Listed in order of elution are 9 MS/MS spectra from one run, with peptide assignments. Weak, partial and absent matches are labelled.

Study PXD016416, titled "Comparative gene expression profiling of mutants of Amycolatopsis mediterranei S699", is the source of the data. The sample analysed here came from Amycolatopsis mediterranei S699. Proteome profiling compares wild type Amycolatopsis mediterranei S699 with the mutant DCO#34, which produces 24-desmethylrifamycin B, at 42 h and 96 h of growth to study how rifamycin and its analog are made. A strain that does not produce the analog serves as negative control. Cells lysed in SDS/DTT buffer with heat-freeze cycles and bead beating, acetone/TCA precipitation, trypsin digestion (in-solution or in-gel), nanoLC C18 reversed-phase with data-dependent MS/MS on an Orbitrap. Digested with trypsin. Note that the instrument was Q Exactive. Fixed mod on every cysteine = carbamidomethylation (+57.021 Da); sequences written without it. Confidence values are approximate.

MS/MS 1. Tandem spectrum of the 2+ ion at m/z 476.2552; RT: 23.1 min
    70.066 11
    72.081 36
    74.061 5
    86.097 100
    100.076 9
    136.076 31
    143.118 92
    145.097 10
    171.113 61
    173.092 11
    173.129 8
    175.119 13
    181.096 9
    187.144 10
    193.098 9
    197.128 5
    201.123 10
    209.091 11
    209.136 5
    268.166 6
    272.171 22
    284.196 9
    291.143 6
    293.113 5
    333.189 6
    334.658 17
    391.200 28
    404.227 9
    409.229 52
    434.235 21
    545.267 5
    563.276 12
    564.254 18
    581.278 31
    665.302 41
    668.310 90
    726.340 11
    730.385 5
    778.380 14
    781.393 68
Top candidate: AVLSGDHPR
Assignment confidence: 99%
Protein match: Phosphoribosylformylglycinamidine cyclo-ligase (purM, A0A9R0P7M2)
Organism: Amycolatopsis mediterranei
Peak annotations: y1 +R at 175.119; y2 +P at 272.171; y3 +H at 409.229; y5 +GD at 581.278; y5++ at 291.143; y6 +S at 668.310; y6++ at 334.658; y7 +L at 781.393; y7++ at 391.200; b2 +AV at 171.113; b3 +L at 284.196; y5-NH3 at 564.254; a2 at 143.118; internal LS-CO at 173.129; internal LS at 201.123; immonium P at 70.066; immonium V at 72.081; immonium L/I at 86.097

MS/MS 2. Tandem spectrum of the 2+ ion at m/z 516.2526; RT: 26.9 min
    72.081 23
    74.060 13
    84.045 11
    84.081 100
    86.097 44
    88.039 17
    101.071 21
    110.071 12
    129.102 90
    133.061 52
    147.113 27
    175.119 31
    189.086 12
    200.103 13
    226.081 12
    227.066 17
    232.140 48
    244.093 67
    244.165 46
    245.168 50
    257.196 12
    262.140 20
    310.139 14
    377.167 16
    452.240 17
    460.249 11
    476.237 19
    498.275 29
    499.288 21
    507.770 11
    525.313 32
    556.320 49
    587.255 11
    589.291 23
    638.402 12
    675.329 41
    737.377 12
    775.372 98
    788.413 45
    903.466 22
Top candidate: DQLAQVDDK
Assignment confidence: 99%
Protein match: Signal recognition particle protein (ffh, A0A9R0NTP4)
Organism: Amycolatopsis mediterranei
Peak annotations: y1 +K at 147.113; y2 +D at 262.140; y3 +D at 377.167; y4 +V at 476.237; y6 +AQ at 675.329; y7 +L at 788.413; b2 +DQ at 244.093; y1-H2O at 129.102; b2-H2O at 226.081; b2-NH3 at 227.066; a1 at 88.039; immonium V at 72.081; immonium Q-NH3 at 84.045; immonium K-NH3 at 84.081; immonium L/I at 86.097; immonium Q at 101.071
Further peaks fit a co-eluting peptide: KKWELDGR/2 at m/z 516.28, with y1 at 175.119; y2 at 232.140; b2 at 257.196; y4 at 460.249; y5 at 589.291; y6 at 775.372; y7 at 903.466

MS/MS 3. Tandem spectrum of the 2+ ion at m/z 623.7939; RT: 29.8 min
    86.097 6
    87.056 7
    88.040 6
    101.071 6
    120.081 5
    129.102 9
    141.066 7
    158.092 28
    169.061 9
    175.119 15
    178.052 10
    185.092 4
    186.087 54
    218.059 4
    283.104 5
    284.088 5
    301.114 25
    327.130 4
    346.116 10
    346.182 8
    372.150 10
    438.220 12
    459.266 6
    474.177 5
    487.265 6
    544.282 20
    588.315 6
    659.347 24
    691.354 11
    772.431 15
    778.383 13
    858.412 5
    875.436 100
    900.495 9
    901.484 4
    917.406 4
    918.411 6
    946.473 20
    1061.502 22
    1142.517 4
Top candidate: NADAPSFGPSQR
Assignment confidence: 99%
Protein match: fumarylacetoacetase (RAM_15120, A0A9R0NVR5)
Organism: Amycolatopsis mediterranei
Peak annotations: y1 +R at 175.119; y4 +PSQ at 487.265; y5 +G at 544.282; y6 +F at 691.354; y6++ at 346.182; y7 +S at 778.383; y8 +P at 875.436; y8++ at 438.220; y9 +A at 946.473; y10 +D at 1061.502; b2 +NA at 186.087; b3 +D at 301.114; b4 +A at 372.150; y8-NH3 at 858.412; b2-NH3 at 169.061; b3-H2O at 283.104; b3-NH3 at 284.088; a1 at 87.056; a2 at 158.092; internal PS at 185.092; immonium D at 88.040; immonium Q at 101.071; immonium F at 120.081

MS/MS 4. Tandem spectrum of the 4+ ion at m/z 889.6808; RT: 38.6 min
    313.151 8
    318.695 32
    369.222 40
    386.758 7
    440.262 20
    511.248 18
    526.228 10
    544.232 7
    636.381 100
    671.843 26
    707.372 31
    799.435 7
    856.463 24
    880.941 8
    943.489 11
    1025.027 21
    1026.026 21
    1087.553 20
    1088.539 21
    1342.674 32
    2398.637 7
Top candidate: GSSTASASAGQVSNSQSPPSGATPVPSAGSSGYPVAPPR
Assignment confidence: 60%
Peak annotations: y3 +PPR at 369.222; y4 +A at 440.262; y6 +PV at 636.381; y6++ at 318.695; y7 +Y at 799.435; y8 +G at 856.463; y9 +S at 943.489; y11 +GS at 1087.553; y14 +PSA at 1342.674; y14++ at 671.843; y22++ at 1025.027; b7-H2O at 544.232; internal QSP at 313.151; internal PPSGAT at 511.248

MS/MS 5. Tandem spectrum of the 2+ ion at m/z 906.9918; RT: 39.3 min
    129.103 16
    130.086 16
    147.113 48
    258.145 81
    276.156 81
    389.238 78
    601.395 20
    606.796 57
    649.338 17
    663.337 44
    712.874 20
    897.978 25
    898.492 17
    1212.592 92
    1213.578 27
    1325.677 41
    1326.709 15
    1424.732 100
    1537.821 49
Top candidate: TSTGPADRPLTDIVIEK
Assignment confidence: 90%
Protein match: Peptidyl-prolyl cis-trans isomerase (RAM_00175, A0A9R0NQ25)
Organism: Amycolatopsis mediterranei
Peak annotations: y1 +K at 147.113; y2 +E at 276.156; y3 +I at 389.238; y5 +IV at 601.395; b12 at 1212.592; b12++ at 606.796; b13 +I at 1325.677; b13++ at 663.337; b14 +V at 1424.732; b14++ at 712.874; b15 +I at 1537.821; y1-H2O at 129.103; y1-NH3 at 130.086; y2-H2O at 258.145; precursor-H2O++ at 897.978

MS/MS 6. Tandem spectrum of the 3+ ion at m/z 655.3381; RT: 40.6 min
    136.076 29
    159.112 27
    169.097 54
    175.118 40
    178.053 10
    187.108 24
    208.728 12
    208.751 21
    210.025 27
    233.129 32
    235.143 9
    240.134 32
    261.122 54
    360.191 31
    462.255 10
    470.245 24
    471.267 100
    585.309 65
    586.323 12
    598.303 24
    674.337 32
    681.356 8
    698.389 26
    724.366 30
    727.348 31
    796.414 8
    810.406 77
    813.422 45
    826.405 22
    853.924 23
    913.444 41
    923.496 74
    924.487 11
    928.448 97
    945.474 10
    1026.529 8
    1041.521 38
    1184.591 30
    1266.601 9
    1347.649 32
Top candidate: VSAPYVYGTLSVEQGTHR
Assignment confidence: 90%
Protein match: Peptide chain release factor 2 (prfB, A0A9R0U6L9)
Organism: Amycolatopsis mediterranei
Peak annotations: y1 +R at 175.118; y4 +GTH at 470.245; y5 +Q at 598.303; y6 +E at 727.348; y7 +V at 826.405; y8 +S at 913.444; y9 +L at 1026.529; y11 +GT at 1184.591; y12 +Y at 1347.649; y12++ at 674.337; y15++ +PYV at 853.924; b2 +VS at 187.108; b2-H2O at 169.097; b3-H2O at 240.134; a2 at 159.112; internal PYV at 360.191; immonium Y at 136.076

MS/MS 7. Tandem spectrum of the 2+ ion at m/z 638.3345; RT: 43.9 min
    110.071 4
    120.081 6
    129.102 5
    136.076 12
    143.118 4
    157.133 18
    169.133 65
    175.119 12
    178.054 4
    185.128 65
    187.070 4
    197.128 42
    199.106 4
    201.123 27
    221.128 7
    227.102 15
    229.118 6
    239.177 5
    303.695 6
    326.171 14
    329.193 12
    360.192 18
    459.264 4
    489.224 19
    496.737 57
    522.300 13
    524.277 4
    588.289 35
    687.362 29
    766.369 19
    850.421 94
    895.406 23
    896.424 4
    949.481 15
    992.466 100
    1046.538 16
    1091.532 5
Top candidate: LAVPEEDLSFR
Assignment confidence: 98%
Protein match: Cytochrome P450 (RAM_17430, A0A9R0NWK2)
Organism: Amycolatopsis mediterranei
Peak annotations: y1 +R at 175.119; y4 +LSF at 522.300; y6 +ED at 766.369; y7 +E at 895.406; y8 +P at 992.466; y8++ at 496.737; y9 +V at 1091.532; b2 +LA at 185.128; a2 at 157.133; internal VP-CO at 169.133; internal VP at 197.128; internal PE-CO at 199.106; internal LS at 201.123; internal PE at 227.102; immonium F at 120.081
Further peaks fit a co-eluting peptide: DLPVYVVCPGR/2 at m/z 637.83, with b2 at 229.118; b3 at 326.171; y3 at 329.193; y4 at 489.224; y5 at 588.289; y6 at 687.362; y7 at 850.421; y9 at 1046.538

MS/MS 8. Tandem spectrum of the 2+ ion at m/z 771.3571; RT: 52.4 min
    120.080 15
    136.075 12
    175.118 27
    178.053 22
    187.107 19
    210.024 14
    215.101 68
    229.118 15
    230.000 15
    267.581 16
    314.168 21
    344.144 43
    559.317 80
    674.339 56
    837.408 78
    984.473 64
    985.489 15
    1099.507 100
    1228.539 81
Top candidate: VDVEDFYDGLVDR
Assignment confidence: 99%
Protein match: 6-deoxyerythronolide-B synthase (RAM_03175, A0A9R0NRA2)
Organism: Amycolatopsis mediterranei
Peak annotations: y1 +R at 175.118; y5 at 559.317; y6 +D at 674.339; y7 +Y at 837.408; y8 +F at 984.473; y9 +D at 1099.507; y10 +E at 1228.539; b2 +VD at 215.101; b3 +V at 314.168; a2 at 187.107; internal VE at 229.118; internal DVE at 344.144; immonium F at 120.080; immonium Y at 136.075

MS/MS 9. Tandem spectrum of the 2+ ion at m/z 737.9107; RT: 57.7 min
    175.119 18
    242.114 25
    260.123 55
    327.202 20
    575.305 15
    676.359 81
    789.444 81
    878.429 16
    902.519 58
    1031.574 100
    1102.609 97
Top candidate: TGTLAELLTELASR
Assignment confidence: 99%
Protein match: Prephenate dehydratase (RAM_00920, A0A9R0U5M2)
Organism: Amycolatopsis mediterranei
Peak annotations: y1 +R at 175.119; y5 at 575.305; y6 +T at 676.359; y7 +L at 789.444; y8 +L at 902.519; y9 +E at 1031.574; y10 +A at 1102.609; b3 +TGT at 260.123; b3-H2O at 242.114